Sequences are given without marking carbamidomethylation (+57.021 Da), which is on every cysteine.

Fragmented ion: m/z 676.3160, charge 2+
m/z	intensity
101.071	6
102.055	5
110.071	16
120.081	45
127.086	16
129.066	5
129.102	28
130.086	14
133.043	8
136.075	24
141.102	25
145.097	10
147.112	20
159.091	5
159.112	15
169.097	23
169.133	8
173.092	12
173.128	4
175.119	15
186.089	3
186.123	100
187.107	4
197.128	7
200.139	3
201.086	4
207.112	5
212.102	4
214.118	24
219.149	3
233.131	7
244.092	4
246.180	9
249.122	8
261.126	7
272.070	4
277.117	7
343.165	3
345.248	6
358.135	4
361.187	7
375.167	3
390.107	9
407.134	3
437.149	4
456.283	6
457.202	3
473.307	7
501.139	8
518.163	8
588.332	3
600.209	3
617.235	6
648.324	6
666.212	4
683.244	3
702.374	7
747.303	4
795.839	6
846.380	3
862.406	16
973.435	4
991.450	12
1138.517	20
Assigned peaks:
  186.123 a(2)
  120.081 Imm-F
  129.102 y(1)-H2O
  214.118 b(2)
  147.112 y(1)
  1138.517 y(9)
  862.406 y(7)
  130.086 y(1)-NH3
  991.450 y(8)
  246.180 y(2)
  390.107 int(CND)
  133.043 Imm-C(cam)
  518.163 int(CNDQ)
  249.122 int(FE-CO)
  702.374 y(6)
  361.187 b(3)
  473.307 y(4)
  277.117 int(FE)
  101.071 Imm-Q
  345.248 y(3)
  456.283 y(4)-NH3
  102.055 Imm-E
  358.135 int(NDQ)
  437.149 int(FEC)
  244.092 int(DQ)
  973.435 y(8)-H2O
  457.202 int(NDQV)
  588.332 y(5)
Interpretation: NVFECNDQVVK [0.99]
Mods: only the fixed ones | Chemical formula: C57H90N16O20S | Calculated monoisotopic mass: 1350.6238 Da | Intensity explained: 58% | Bonds covered: 9 of 10 | Measured neutral mass: 1350.617 Da | Order not shown by the fragments: N1-V2

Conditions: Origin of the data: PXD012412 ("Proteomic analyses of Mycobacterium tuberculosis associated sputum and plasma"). The study's record names Mycobacterium tuberculosis and Homo sapiens. Conditions of this sample: extract: FASP tryptic digest. Proteins were digested with trypsin. Instrument: Q Exactive (fragmentation by HCD).